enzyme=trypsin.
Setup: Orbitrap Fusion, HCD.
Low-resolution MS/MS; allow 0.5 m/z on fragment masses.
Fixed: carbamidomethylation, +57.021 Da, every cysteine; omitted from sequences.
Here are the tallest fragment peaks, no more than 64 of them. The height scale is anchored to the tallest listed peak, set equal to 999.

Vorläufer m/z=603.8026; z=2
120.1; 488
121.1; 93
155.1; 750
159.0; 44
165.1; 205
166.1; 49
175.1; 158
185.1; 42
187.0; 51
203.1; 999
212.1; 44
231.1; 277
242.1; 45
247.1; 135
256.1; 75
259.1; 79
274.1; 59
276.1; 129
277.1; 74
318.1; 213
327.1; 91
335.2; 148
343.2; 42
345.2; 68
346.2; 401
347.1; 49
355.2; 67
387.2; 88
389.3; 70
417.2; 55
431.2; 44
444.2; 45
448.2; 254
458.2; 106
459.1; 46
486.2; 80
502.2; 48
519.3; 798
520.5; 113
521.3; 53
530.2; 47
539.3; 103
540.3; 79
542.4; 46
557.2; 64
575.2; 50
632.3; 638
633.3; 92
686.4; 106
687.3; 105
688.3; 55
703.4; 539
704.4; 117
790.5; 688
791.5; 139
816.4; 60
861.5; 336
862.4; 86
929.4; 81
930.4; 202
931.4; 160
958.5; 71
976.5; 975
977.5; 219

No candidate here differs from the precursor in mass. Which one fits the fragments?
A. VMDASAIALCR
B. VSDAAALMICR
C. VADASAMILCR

A
The b and y ion matches total 15 for A, 6 for B and 5 for C.

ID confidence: very strong, 99%
Peak assignments: y1 at 175.1, a2 at 203.1, b2 at 231.1, a3 or y2-NH3 at 318.1, y2 at 335.2, b3 at 346.2, a4 at 389.3, b4 at 417.2, y3 at 448.2, b5-H2O at 486.2, y4-NH3 at 502.2, y4 at 519.3, y4 isotope at 520.5, b6-H2O at 557.2, b6 at 575.2, y5 at 632.3, y5 isotope at 633.3, y6-NH3 at 686.4, y6 at 703.4, y6 isotope at 704.4, y7 at 790.5, y7 isotope at 791.5, y8 at 861.5, y8 isotope at 862.4, y9-H2O at 958.5, y9 at 976.5, y9 isotope at 977.5